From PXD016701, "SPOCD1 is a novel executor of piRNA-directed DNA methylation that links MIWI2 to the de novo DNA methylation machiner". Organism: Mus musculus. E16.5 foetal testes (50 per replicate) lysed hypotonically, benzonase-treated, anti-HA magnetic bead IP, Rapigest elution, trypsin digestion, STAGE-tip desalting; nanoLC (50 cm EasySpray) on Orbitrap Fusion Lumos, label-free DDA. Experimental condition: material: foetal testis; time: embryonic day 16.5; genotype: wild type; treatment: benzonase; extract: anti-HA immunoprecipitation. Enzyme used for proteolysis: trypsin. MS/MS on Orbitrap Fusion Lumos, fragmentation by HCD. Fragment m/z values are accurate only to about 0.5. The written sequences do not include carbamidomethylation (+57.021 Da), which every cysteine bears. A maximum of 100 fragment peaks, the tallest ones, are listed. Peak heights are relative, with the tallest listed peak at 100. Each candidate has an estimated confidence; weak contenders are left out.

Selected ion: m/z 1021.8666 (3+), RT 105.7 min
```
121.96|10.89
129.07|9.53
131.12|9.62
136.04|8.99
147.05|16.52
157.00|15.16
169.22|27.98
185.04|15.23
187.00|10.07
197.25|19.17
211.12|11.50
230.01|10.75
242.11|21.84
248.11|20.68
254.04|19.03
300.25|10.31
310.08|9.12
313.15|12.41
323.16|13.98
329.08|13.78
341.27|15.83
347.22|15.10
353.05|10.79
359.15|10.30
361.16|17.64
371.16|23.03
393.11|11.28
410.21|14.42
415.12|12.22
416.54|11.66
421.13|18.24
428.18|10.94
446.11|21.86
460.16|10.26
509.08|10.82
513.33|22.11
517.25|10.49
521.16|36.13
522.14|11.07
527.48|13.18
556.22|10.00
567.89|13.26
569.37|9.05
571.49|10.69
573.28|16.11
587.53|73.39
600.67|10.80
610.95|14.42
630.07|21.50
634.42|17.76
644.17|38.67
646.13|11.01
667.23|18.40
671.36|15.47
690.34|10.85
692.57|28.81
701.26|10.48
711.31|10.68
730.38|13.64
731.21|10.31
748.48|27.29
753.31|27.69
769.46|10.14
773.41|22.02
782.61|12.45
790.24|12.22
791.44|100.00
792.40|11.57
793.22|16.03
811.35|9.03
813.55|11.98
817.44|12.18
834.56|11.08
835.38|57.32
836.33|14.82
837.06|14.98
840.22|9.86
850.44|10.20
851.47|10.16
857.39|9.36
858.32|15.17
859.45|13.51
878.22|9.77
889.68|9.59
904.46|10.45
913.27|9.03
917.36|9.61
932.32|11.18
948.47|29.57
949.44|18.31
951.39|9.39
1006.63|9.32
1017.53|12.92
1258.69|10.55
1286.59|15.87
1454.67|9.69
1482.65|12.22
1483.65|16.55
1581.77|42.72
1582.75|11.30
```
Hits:
  LQEILRPCYIPVPSSSSSTLSNICLTK (confident, 99%)
Calculated mass: 3062.5780 Da | Intensity explained: 41% | Protein match: single-stranded DNA cytosine deaminase (Apobec3, B9ZZS2) | Location: 193-219 | Taxon: Mus musculus | Order not shown by the fragments: L1-Q2, I4-P7, C8-Y9, P13-T19
Peak assignments: 791.44: y(15)++, 587.53: b(9)++, 835.38: y(7)+, 1581.77: y(15)+, 644.17: b(10)++, 521.16: y(4)+, 948.47: y(8)+, 692.57: b(11)++, 748.48: y(6)+, 371.16: b(3)+, 242.11: b(2)+, 248.11: y(2)+, 949.44: y(8)+ iso1, 634.42: y(5)+, 361.16: y(3)+, 147.05: y(1)+, 1286.59: b(10)+, 836.33: y(7)+ iso1, 730.38: y(6)-H2O+, 1582.75: y(15)+ iso1, 522.14: y(4)+ iso1, 1258.69: a(10)+, 850.44: b(7)+, 889.68: y(17)++, 129.07: y(1)-H2O+, 136.04: Y immonium